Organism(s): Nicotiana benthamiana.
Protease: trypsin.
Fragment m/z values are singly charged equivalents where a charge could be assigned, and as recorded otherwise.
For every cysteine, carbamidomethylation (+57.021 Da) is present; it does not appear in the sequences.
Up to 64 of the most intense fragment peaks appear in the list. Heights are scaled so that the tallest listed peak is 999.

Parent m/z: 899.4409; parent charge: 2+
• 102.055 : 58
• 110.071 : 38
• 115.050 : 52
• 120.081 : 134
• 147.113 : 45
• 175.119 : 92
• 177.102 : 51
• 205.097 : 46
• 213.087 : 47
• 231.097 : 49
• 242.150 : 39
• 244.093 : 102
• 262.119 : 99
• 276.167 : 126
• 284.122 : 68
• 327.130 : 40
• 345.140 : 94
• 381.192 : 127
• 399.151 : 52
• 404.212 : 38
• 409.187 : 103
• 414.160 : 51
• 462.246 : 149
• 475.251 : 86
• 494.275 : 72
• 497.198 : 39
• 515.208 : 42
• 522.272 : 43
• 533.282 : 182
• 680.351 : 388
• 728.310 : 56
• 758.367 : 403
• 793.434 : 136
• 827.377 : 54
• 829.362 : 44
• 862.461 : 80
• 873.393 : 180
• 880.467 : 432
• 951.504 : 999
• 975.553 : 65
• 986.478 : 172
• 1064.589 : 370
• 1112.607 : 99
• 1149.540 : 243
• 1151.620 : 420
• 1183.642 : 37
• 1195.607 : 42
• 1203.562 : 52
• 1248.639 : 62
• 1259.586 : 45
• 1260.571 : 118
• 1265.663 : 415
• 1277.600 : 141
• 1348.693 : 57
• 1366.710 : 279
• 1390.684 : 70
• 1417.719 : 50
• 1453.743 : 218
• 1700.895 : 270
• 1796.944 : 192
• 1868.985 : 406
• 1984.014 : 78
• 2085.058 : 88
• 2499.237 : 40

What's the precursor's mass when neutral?
The expression (m/z − 1.00728) × 2 evaluates to 1796.867 Da.

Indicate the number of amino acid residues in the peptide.
Residue count: 17.

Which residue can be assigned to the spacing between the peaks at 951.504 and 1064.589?
Taking the difference yields 113.085, in agreement with leucine or isoleucine (L/I), residue mass 113.084.

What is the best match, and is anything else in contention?
GGETSTNSIASIFAWTR
Chance of being right: 0.99
Next best: -

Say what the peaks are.
imm(E) 102.055, b2 115.050, imm(F) 120.081, y1 175.119, int ET-H2O 213.087, int ET 231.097, b3 244.093, y2 276.167, b4-H2O 327.130, b4 345.140, b5-H2O 414.160, y3 462.246, b6-H2O 515.208, y4 533.282, y5 680.351, y6 793.434, b9-H2O 829.362, y7-H2O 862.461, y7 880.467, y8 951.504, y9 1064.589, y10 1151.620, y11-NH3 1248.639, y11 1265.663, y12-H2O 1348.693, y12 1366.710, y13 1453.743

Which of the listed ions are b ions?
b2, b3 and b4.

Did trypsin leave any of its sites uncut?
The peptide contains none.

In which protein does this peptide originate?
Isocitrate dehydrogenase [NADP] (P50218, Nicotiana tabacum), residues 324 to 340; it is shared, with other genes numbering 4.